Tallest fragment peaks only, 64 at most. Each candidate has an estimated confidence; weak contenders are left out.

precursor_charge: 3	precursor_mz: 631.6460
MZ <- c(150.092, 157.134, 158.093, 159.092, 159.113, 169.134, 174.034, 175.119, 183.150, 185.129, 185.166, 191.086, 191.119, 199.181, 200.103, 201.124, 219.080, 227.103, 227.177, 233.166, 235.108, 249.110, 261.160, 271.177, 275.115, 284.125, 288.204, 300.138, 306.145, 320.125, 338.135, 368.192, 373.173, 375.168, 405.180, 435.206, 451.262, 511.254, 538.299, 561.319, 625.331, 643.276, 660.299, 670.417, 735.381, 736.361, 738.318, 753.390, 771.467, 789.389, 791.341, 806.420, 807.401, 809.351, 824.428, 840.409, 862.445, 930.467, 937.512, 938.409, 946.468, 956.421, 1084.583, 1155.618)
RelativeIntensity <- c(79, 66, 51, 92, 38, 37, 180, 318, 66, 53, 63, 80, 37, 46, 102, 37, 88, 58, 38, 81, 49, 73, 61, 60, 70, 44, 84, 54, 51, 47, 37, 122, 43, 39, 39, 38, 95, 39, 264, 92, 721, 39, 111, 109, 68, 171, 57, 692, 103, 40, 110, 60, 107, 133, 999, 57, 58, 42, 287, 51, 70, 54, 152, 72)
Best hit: MSVGESFAFLAQSSYIR [very high]
Modified residues: none; Chemical formula: C85H129N21O26S; Theoretical neutral mass: 1891.9138 Da; Precursor error: +1.2 ppm; Share of listed intensity explained: 74%; Cleavages seen: 11 of 16; Organism: Chlamydomonas reinhardtii; Observed mass: 1891.916 Da
Annotated peaks:
y1 175.119
y2 288.204
y4 538.299
y5 625.331
y6 753.390
y7 824.428
y8 937.512
y9 1084.583
y10 1155.618
b2 219.080
b4 375.168
b7 738.318
b8 809.351
b9 956.421
y1-NH3 158.093
y2-NH3 271.177
y6-H2O 735.381
y6-NH3 736.361
y6-H2O^2 368.192
y7-H2O 806.420
y7-NH3 807.401
b3-H2O 300.138
b8-H2O 791.341
b9-H2O 938.409
a2 191.086
int. LA-CO 157.134
int. LA 185.129
int. AQ 200.103
int. FL-CO 233.166
int. SF 235.108
int. FL 261.160
int. SFA 306.145
int. SSY-H2O 320.125
int. SSY 338.135
int. SVGE 373.173

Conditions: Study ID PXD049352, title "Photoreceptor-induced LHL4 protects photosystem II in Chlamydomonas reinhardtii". This one is from Chlamydomonas reinhardtii. Cleaved with trypsin. What were the spectra measured on? Orbitrap Exploris 480.